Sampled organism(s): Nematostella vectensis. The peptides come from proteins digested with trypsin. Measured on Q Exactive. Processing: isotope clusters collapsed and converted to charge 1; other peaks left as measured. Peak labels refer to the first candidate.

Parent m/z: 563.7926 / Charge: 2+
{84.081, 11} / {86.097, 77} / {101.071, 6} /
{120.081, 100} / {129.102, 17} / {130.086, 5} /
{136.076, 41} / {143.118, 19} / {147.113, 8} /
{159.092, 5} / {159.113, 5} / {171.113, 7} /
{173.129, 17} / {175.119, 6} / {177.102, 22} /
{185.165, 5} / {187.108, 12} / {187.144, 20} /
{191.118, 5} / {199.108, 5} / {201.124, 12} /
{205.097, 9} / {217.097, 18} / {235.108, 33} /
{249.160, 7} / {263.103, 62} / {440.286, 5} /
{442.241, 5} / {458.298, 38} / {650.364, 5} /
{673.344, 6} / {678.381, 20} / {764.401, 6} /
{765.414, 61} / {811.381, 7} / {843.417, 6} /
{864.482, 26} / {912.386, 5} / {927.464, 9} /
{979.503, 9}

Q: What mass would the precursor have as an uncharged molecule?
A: Subtract 1.00728 from the m/z and multiply the result by 2: 1125.571 Da.

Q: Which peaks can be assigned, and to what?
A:
immonium F: 120.081
immonium L/I: 86.097
b2: 263.103
y7: 765.414
immonium Y: 136.076
y4: 458.298
a2: 235.108
y8: 864.482
y6: 678.381
y1-H2O: 129.102
int(VS): 187.108
immonium K-NH3: 84.081
y9: 979.503
y1: 147.113
int(PT-CO): 171.113
int(PT): 199.108
y1-NH3: 130.086
int(VS-CO): 159.113
y4-H2O: 440.286

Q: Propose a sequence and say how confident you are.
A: FDVSGYPTLK
Certainty: 99%
Could also be: none